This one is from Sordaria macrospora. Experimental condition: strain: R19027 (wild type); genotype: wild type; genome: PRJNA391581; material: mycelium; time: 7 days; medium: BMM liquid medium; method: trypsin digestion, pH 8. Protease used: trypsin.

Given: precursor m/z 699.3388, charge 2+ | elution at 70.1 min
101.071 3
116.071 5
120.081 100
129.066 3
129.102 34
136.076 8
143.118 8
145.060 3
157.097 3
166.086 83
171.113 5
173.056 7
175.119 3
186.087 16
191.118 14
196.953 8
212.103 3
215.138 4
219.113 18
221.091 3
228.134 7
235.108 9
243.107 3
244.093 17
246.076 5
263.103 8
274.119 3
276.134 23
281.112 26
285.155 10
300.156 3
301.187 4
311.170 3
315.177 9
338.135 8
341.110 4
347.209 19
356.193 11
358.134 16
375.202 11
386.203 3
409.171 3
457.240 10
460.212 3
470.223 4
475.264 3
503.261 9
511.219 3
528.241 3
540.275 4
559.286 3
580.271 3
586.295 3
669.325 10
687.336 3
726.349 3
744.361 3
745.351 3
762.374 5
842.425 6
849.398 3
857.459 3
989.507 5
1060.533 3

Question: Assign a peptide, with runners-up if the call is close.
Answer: {"FAGVQTTGLNAGDF": "high"}

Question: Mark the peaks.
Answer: 166.086: y1, 281.112: y2, 338.135: y3, 409.171: y4, 219.113: b2, 276.134: b3, 375.202: b4, 503.261: b5, 762.374: b8, 989.507: b10, 1060.533: b11, 263.103: y2-H2O, 586.295: b6-H2O, 744.361: b8-H2O, 745.351: b8-NH3, 857.459: b9-H2O, 191.118: a2, 347.209: a4, 475.264: a5, 129.066: internal AG, 129.102: internal GV-CO, 143.118: internal GL-CO, 145.060: internal GD-CO, 157.097: internal GV, 171.113: internal GL, 173.056: internal GD, 186.087: internal NA, 228.134: internal VQ, 243.107: internal NAG, 244.093: internal AGD, 285.155: internal GVQ, 356.193: internal AGVQ, 358.134: internal NAGD, 386.203: internal GVQT, 101.071: imm(Q), 120.081: imm(F)

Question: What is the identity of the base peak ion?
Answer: m/z 120.081 is imm(F): the immonium ion of phenylalanine.

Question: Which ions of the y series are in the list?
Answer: y1, y2, y3 and y4.

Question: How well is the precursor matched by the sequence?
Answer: theoretical_mz=699.3384; error=+0.5 ppm.

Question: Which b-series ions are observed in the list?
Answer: b2, b3, b4, b5, b8, b10 and b11.